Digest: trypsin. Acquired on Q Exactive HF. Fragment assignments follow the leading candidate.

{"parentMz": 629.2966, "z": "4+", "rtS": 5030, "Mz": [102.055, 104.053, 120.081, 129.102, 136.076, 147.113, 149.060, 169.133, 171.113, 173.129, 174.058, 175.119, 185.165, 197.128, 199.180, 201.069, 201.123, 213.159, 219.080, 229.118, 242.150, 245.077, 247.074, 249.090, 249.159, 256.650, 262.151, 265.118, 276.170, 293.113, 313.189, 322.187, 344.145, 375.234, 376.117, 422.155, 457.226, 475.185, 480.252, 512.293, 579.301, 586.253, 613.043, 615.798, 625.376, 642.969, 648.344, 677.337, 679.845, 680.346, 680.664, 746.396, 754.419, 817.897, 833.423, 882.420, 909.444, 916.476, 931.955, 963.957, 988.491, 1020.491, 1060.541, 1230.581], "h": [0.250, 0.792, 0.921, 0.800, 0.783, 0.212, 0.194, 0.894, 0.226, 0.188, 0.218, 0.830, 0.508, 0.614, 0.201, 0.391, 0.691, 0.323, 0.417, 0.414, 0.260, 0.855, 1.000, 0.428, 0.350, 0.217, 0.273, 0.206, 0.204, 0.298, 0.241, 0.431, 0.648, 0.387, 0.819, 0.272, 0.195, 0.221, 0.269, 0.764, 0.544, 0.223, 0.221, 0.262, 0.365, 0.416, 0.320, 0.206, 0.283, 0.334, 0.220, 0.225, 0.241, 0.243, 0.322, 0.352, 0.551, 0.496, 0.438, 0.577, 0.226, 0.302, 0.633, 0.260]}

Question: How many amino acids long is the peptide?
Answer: The peptide has 21 residues.

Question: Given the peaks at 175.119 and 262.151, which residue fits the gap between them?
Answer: It works out to 87.032, which fits serine (S) (residue mass 87.032).

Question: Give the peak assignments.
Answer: 102.055 immonium E, 104.053 immonium M, 120.081 immonium F, 136.076 immonium Y, 173.129 int. LS-CO, 175.119 y1, 185.165 int. VI-CO, 201.123 int. LS, 213.159 int. VI, 219.080 a2, 229.118 int. EV, 245.077 int. DE, 247.074 b2, 256.650 y4^2+, 262.151 y2, 265.118 int. YE-CO, 276.170 int. FK, 293.113 int. YE, 313.189 y5^2+, 344.145 int. DEV, 375.234 y3, 376.117 b3, 422.155 int. YEE, 457.226 int. DEVI, 475.185 b4, 512.293 y4, 615.798 y11^2+, 625.376 y5, 642.969 y16^3+, 679.845 y12^2+, 680.346 y12^2+ M+1, 680.664 y17^3+, 754.419 y6, 817.897 y14^2+, 882.420 y15^2+, 931.955 y16-CH4SO^2+, 963.957 y16^2+, 988.491 y17-CH4SO^2+, 1020.491 y17^2+, 1230.581 y11

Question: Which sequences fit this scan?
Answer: MDEVIYEEFKGTGNM[Oxidation]ELHLSR
Conf.: 99%

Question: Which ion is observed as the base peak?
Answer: m/z 247.074 corresponds to b2, i.e. the first 2 residues (MD), charge 1+.

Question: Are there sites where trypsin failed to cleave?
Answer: Cleavage did not occur after K10; the total is 1.

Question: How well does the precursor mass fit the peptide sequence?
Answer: Since the calculated m/z is 629.2964, the error works out to +0.3 ppm.